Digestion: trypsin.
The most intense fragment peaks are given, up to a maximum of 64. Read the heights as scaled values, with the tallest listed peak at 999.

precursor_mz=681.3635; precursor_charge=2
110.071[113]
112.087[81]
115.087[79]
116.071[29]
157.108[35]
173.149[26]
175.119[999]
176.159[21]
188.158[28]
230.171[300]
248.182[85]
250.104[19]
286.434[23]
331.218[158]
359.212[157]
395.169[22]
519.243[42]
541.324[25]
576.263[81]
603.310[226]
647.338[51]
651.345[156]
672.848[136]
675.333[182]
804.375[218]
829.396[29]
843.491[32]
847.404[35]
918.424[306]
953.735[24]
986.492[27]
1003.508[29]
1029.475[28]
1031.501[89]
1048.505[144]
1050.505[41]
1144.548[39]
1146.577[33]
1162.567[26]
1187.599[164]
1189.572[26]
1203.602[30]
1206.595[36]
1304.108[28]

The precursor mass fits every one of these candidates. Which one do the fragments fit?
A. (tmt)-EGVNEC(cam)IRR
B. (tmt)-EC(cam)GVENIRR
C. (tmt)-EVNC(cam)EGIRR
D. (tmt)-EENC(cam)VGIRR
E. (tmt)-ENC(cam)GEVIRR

B, (tmt)-EC(cam)GVENIRR. Tally of matched b and y ions: 8 for A, 11 for B, 7 for C, 7 for D and 7 for E.

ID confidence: 99%
Annotated peaks: 112.087 -> imm. R-NH3; 157.108 -> y1-H2O; 175.119 -> y1; 230.171 -> tag ion; 331.218 -> y2; 359.212 -> b1; 519.243 -> b2; 541.324 -> y4-NH3; 576.263 -> b3; 647.338 -> a4; 672.848 -> prec-NH3 2+; 675.333 -> b4; 804.375 -> b5; 918.424 -> b6; 986.492 -> y8-NH3; 1003.508 -> y8; 1031.501 -> b7; 1187.599 -> b8